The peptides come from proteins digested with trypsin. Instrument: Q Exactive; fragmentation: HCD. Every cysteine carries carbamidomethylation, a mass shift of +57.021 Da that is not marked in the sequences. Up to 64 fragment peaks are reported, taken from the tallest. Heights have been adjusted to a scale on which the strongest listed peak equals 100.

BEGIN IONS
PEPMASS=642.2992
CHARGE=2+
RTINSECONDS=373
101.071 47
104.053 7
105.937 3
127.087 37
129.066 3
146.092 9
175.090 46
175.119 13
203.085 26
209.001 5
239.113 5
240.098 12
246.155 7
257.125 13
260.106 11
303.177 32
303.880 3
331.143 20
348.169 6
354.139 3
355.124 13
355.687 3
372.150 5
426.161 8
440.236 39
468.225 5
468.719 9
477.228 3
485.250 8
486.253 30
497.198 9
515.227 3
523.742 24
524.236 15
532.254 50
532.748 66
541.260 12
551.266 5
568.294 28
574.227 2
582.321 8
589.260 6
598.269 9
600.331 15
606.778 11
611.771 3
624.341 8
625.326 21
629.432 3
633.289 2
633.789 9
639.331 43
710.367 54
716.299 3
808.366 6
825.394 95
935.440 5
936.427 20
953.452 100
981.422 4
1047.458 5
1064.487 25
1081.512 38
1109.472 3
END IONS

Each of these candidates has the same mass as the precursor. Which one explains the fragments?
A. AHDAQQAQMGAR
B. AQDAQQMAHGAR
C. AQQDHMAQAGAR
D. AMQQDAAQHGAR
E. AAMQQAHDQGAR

D
Per candidate, the matched b and y ions number 6 for A, 7 for B, 6 for C, 20 for D and 6 for E.

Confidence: high, 99%
Peak assignments: 101.071 immonium Q, 104.053 immonium M, 129.066 int(GA), 175.090 a2, 175.119 y1, 203.085 b2, 246.155 y2, 257.125 int(QQ), 260.106 int(MQ), 303.177 y3, 331.143 b3, 355.687 y7 2+, 372.150 int(QQD), 440.236 y4, 468.225 y9-H2O 2+, 468.719 y9-NH3 2+, 477.228 y9 2+, 532.254 y10-H2O 2+, 532.748 y10-NH3 2+, 541.260 y10 2+, 551.266 y5-NH3, 568.294 y5, 574.227 b5, 598.269 y11-NH3 2+, 606.778 y11 2+, 633.289 p-H2O 2+, 633.789 p-NH3 2+, 639.331 y6, 710.367 y7, 716.299 b7, 808.366 y8-NH3, 825.394 y8, 935.440 y9-H2O, 936.427 y9-NH3, 953.452 y9, 981.422 b9, 1064.487 y10-NH3, 1081.512 y10, 1109.472 b11